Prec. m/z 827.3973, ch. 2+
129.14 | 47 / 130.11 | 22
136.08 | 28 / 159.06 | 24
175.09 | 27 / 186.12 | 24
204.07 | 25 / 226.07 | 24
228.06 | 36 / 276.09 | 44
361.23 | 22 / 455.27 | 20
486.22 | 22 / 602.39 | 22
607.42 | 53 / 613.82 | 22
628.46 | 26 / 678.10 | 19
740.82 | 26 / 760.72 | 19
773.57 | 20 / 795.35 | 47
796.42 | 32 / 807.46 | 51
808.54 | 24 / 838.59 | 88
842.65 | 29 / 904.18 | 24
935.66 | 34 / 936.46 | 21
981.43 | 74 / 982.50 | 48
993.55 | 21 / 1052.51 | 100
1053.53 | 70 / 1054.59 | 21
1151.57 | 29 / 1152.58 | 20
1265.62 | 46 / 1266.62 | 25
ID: FAGLNVAWSESSETR [99%]
Modified residues: none
Explained intensity: 45%
Bond coverage: 6 of 14
From protein: Selenocysteine insertion sequence-binding protein 2 (Secisbp2, Q3U1C4)
Organism: Mus musculus
Measured neutral mass: 1652.780 Da
Peak labels: 1052.51 y9 | 981.43 y8 | 1053.53 y9 M+1 | 982.50 y8 M+1 | 795.35 y7 | 1265.62 y11 | 276.09 b3 or y2 | 1151.57 y10 | 175.09 y1 | 1266.62 y11 M+1 | 159.06 W immonium | 602.39 b6 | 486.22 b5-NH3 | 361.23 a4 | 1152.58 y10 M+1

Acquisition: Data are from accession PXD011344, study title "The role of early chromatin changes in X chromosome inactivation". Sample species: Mus musculus. Sample details: strain: TX1072 female embryonic stem cell line or derived clone; material: embryonic stem cell nuclear extract; extract: anti-FLAG immunoprecipitation, on-bead digest. Digestion: trypsin. Acquisition details: instrument Orbitrap Fusion, fragmentation HCD. Fragment tolerance: 0.5 m/z.